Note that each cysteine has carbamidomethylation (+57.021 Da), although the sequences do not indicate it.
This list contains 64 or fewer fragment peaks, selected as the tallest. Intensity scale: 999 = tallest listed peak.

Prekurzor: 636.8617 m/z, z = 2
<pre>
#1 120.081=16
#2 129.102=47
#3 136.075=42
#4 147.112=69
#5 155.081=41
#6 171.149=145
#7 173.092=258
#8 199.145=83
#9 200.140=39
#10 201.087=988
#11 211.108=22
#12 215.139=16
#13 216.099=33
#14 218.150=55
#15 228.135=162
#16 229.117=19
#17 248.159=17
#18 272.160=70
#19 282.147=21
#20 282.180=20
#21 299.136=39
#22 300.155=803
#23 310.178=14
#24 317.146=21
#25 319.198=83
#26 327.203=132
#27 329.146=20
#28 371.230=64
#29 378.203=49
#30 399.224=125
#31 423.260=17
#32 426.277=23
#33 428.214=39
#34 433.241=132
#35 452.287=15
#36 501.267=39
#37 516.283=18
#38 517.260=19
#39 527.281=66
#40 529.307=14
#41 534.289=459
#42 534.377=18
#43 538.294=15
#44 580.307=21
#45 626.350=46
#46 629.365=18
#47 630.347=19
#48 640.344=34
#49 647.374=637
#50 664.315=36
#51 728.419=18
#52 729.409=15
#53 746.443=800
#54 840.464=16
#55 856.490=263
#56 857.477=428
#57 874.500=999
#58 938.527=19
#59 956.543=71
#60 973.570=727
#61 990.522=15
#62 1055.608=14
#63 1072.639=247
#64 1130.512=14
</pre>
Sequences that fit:
1. AEVVQVITNTAK (secure)
Chemical formula: C55H97N15O19 | Calculated mass: 1271.7085 Da | Mass error: +0.3 ppm | Backbone bonds with an ion: 10 of 11 | Protein: Coiled-coil domain-containing protein 86 (LOC113503054, A0A7E5WJZ7) | Species: Trichoplusia ni | Precursor neutral mass: 1271.709 Da | Order not shown by the fragments: A1-E2
Identified fragments: 147.112 [y1] | 218.150 [y2] | 319.198 [y3] | 433.241 [y4] | 534.289 [y5] | 647.374 [y6] | 746.443 [y7] | 874.500 [y8] | 973.570 [y9] | 1072.639 [y10] | 201.087 [b2] | 300.155 [b3] | 399.224 [b4] | 527.281 [b5] | 626.350 [b6] | 129.102 [y1-H2O] | 200.140 [y2-H2O] | 516.283 [y5-H2O] | 517.260 [y5-NH3] | 629.365 [y6-H2O] | 630.347 [y6-NH3] | 729.409 [y7-NH3] | 856.490 [y8-H2O] | 857.477 [y8-NH3] | 956.543 [y9-NH3] | 1055.608 [y10-NH3] | 282.147 [b3-H2O] | 173.092 [a2] | 272.160 [a3] | 371.230 [a4] | 171.149 [VV-CO internal] | 199.145 [VV internal] | 211.108 [EV-H2O internal] | 215.139 [IT internal] | 216.099 [TN internal] | 228.135 [VQ internal] | 229.117 [EV internal] | 299.136 [TNT-H2O internal] | 317.146 [TNT internal] | 327.203 [VVQ internal]

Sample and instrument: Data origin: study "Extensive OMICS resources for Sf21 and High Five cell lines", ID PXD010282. The study's record names Spodoptera frugiperda and Trichoplusia ni. Sample details: strain: High Five; material: cells; extract: tryptic peptides, high pH reversed-phase prefractionated; method: MaxQuant Andromeda peak list, HCD FTMS. The digestion used trypsin. Peaks come from MaxQuant's processed lists, in which most multiply charged fragments are given as 1+.